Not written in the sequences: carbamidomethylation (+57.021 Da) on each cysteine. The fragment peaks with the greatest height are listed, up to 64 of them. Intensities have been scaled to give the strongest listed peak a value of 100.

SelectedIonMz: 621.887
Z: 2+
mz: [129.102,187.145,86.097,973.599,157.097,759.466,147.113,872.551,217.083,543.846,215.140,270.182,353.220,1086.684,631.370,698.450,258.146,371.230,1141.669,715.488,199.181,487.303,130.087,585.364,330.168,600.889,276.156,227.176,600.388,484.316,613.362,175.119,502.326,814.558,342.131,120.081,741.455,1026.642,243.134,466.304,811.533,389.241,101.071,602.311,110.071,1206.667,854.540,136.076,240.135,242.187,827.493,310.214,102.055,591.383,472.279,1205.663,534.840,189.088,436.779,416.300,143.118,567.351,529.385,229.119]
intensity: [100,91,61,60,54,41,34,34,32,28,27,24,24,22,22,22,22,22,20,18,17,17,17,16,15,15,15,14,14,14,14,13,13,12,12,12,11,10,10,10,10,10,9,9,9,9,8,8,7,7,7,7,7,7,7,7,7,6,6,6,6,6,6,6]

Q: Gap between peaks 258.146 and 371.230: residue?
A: Observed difference: 113.084. Matching residue: leucine or isoleucine (L/I). Residue mass: 113.084.

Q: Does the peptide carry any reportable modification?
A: Yes, acetylation on the N-terminus.

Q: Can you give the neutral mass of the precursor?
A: The value is 1241.759 Da, the product of (m/z − 1.00728) and 2.

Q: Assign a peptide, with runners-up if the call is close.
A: (ac)-SKILSGIIEIK (prob. 99%)

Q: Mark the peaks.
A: Imm-L/I (86.097), a1 (102.055), y1-H2O (129.102), y1-NH3 (130.087), y1 (147.113), b2-H2O (240.135), y2-H2O (242.187), b2 (258.146), b3-H2O (353.220), b3 (371.230), y3 (389.241), y8²⁺ (436.779), b4-H2O (466.304), b4 (484.316), y4 (502.326), b7 (741.455), y7 (759.466), b8 (854.540), y8 (872.551)